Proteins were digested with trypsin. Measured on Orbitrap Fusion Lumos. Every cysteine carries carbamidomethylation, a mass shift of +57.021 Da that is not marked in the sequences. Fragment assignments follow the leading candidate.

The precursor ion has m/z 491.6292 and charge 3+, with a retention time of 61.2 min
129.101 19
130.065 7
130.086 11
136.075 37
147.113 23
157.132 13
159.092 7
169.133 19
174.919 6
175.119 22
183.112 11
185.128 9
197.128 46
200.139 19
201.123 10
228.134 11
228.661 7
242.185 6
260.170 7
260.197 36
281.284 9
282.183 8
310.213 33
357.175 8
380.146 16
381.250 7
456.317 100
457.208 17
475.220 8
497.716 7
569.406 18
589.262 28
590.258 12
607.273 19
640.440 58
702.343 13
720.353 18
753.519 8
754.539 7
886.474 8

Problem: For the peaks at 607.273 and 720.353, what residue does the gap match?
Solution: With a residue mass of 113.084, leucine or isoleucine (L/I) matches the gap of 113.080.

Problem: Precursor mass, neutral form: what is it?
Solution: 1471.866 Da, calculated as (m/z − 1.00728) × 3.

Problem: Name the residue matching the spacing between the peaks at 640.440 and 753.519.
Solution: That is a gap of 113.079, so it matches leucine or isoleucine (L/I) (residue mass 113.084).

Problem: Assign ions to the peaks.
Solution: {"147.11": "y_1 +K", "260.20": "y_2 +I", "456.32": "y_4 +PV", "228.66": "y_4++", "569.41": "y_5 +I", "640.44": "y_6 +A", "753.52": "y_7 +L", "228.13": "b_2 +QV", "607.27": "b_5 +YTD", "720.35": "b_6 +L", "129.10": "y_1-H2O", "130.09": "y_1-NH3", "242.19": "y_2-H2O", "475.22": "b_4-NH3", "589.26": "b_5-H2O", "702.34": "b_6-H2O", "886.47": "b_8-H2O", "200.14": "a_2", "157.13": "internal LA-CO", "169.13": "internal PV-CO", "185.13": "internal LA", "197.13": "internal PV", "282.18": "internal AIP", "310.21": "internal IPV", "380.15": "internal YTD", "381.25": "internal AIPV", "136.08": "immonium Y"}

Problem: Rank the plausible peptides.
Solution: QVYTDLLAIPVIK
Probability: 99%

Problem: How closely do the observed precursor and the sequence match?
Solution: Theory gives m/z 491.6289; the error is then +0.5 ppm.

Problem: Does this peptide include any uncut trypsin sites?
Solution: No site was missed.

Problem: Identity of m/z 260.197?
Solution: The identity of the m/z 260.197 peak is y_2: the last 2 residues (IK), charge 1+.